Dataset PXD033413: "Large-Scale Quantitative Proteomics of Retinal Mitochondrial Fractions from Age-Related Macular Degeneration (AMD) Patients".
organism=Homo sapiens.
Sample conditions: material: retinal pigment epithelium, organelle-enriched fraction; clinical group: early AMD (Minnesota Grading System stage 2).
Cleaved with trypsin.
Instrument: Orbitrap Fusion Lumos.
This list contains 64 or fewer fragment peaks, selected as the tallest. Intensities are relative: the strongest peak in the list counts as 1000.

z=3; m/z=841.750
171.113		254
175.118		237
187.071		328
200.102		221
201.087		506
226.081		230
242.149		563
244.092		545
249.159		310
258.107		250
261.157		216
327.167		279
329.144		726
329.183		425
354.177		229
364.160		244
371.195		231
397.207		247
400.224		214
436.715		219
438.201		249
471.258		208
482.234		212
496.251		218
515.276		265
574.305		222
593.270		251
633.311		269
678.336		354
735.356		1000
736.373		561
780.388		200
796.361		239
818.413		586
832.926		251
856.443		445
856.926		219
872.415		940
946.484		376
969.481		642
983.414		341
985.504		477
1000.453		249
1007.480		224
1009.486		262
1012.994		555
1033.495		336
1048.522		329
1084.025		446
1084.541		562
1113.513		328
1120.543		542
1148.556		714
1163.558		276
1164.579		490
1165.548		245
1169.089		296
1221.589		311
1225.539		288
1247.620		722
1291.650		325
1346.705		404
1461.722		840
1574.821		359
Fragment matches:
| m/z | ion |
|---|---|
| 171.113 | int(GI) |
| 175.118 | y1 |
| 187.071 | b2 |
| 226.081 | b3-H2O |
| 242.149 | int(GIA) |
| 244.092 | b3 |
| 327.167 | int(AASP) |
| 364.160 | int(PEH) |
| 371.195 | int(EGIA) |
| 436.715 | y7++ |
| 515.276 | y4 |
| 678.336 | y5 |
| 735.356 | y6 |
| 856.443 | y14++ |
| 872.415 | y7 |
| 969.481 | y16++ |
| 985.504 | y8 |
| 1012.994 | y17++ |
| 1033.495 | b20++ |
| 1048.522 | y18++ |
| 1084.025 | y19++ |
| 1148.556 | y9 |
| 1169.089 | y21++ |
| 1247.620 | y10 |
| 1346.705 | y11 |
| 1461.722 | y12 |
| 1574.821 | y13 |
Shortlist:
* GEGIAASPEHIDVVYLHGYGWPR - 99%
Share of listed intensity explained: 51%
Source protein: Peroxisomal bifunctional enzyme (EHHADH, Q08426)
Location: 636-658
Taxon: Homo sapiens
Specificity: one end was not made by the enzyme